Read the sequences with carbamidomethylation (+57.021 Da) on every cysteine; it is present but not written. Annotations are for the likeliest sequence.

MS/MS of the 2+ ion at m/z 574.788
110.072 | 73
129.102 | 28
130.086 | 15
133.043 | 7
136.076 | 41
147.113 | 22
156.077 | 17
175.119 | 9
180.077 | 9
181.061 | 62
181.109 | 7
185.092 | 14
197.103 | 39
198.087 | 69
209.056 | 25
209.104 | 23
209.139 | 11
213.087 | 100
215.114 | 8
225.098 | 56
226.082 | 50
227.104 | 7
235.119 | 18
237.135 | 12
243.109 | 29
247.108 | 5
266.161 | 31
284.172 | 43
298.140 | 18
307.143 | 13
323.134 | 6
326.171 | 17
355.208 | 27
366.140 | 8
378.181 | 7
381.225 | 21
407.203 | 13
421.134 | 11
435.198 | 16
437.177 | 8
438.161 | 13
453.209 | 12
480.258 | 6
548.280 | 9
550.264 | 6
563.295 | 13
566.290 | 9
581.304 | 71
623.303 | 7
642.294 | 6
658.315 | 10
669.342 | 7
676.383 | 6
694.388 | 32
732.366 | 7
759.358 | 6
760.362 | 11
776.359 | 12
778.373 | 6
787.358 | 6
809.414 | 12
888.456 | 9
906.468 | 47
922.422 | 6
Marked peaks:
  147.11 y1+
  284.17 y2+
  355.21 y3+
  581.30 y5+
  694.39 y6+
  809.41 y7+
  906.47 y8+
  243.11 b2+
  129.10 y1-H2O+
  130.09 y1-NH3+
  266.16 y2-H2O+
  563.30 y5-H2O+
  676.38 y6-H2O+
  888.46 y8-H2O+
  225.10 b2-H2O+
  226.08 b2-NH3+
  323.13 b3-NH3+
  437.18 b4-H2O+
  438.16 b4-NH3+
  550.26 b5-H2O+
  776.36 b7-H2O+
  215.11 a2+
  181.11 int. AH-CO
  185.09 int. PD-CO
  209.10 int. AH
  213.09 int. PD
  227.10 int. PE
  298.14 int. PEA
  326.17 int. PDL
  435.20 int. PEAH
  623.30 int. PDLPEA
  110.07 imm(H)
Top hit: QNPDLPEAHK
Probability: 0.99
Mods: none
Share of listed intensity explained: 62%
Cleavages seen: 7 of 9
Observed mass: 1147.561 Da
Residues whose order the peaks leave open: Q1-N2, P6-E7

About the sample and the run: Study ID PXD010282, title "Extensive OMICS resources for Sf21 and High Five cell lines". The study's record names Spodoptera frugiperda and Trichoplusia ni. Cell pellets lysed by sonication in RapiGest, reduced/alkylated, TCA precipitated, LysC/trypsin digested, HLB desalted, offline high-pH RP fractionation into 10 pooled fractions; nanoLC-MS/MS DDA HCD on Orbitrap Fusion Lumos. The proteins underwent trypsin digestion. Note that fragments of known charge are reported as if singly charged.